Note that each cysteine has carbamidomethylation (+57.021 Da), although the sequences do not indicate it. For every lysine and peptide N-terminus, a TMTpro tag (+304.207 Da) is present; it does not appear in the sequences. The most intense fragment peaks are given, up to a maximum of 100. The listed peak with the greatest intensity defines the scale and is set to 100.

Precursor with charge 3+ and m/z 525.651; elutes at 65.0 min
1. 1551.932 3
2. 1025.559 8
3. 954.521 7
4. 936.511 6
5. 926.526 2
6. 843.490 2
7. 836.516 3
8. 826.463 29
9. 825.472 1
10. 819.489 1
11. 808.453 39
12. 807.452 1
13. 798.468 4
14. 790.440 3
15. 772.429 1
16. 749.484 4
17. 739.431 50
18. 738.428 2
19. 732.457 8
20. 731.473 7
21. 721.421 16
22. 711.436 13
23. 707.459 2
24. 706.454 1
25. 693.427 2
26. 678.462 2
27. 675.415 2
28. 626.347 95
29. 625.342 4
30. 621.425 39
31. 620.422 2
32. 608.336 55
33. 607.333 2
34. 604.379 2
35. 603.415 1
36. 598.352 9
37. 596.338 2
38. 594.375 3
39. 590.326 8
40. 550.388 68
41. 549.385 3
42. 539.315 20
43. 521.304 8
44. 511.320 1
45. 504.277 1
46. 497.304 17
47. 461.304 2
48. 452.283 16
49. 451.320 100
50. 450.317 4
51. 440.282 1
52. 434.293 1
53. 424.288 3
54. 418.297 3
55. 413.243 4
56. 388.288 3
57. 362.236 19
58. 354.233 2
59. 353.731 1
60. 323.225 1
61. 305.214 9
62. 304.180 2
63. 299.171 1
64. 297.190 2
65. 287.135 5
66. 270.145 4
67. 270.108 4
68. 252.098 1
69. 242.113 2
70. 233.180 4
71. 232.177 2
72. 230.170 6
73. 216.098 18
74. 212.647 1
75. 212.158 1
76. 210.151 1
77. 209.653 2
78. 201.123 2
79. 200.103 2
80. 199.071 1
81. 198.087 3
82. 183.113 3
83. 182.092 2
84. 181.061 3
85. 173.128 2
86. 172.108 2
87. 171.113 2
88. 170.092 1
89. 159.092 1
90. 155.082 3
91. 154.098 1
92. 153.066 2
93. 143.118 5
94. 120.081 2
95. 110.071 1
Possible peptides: {"FSSLSQAVK": "very strong, 99%"}
Modified residues: only the fixed ones
Formula: C59[13C]14H121N13[15N]4O20
Calculated mass: 1573.9325 Da
Intensity explained: 81%
Backbone bonds with an ion: 8 of 8
Termini: one end was not made by the enzyme
Peak annotations: imm F = 120.081; internal-AV-CO = 143.118; internal-AV = 171.113; internal-QA-CO = 172.108; internal-SL-CO = 173.128; internal-SL-H2O = 183.113; internal-SQ-H2O = 198.087; internal-QA = 200.103; internal-SL = 201.123; internal-SQ = 216.098; internal-SQA = 287.135; internal-QAV = 299.171; cleaved tag = 305.214; a1 = 424.288; y1-NH3 = 434.293; y1 = 451.320; b1 = 452.283; a2 = 511.320; b2-H2O = 521.304; b2 = 539.315; y2 = 550.388; a3 = 598.352; y3-H2O = 603.415; b3-H2O = 608.336; y3 = 621.425; b3 = 626.347; a4 = 711.436; b4-H2O = 721.421; y4-H2O = 731.473; y4-NH3 = 732.457; b4 = 739.431; y4 = 749.484; a5 = 798.468; b5-H2O = 808.453; y5-NH3 = 819.489; b5 = 826.463; y5 = 836.516; a6 = 926.526; b6-H2O = 936.511; b6 = 954.521; b7 = 1025.559

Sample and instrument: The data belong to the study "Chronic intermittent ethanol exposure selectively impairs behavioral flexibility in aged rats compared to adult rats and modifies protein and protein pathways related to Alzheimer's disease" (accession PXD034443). The sample was sourced from Rattus norvegicus. The sample: material: hippocampus; time: aged (70 weeks old at start); tmt mix: ethanol gavage and water gavage rats; fraction: 5. Digestion protease: trypsin. Recorded on Q Exactive HF.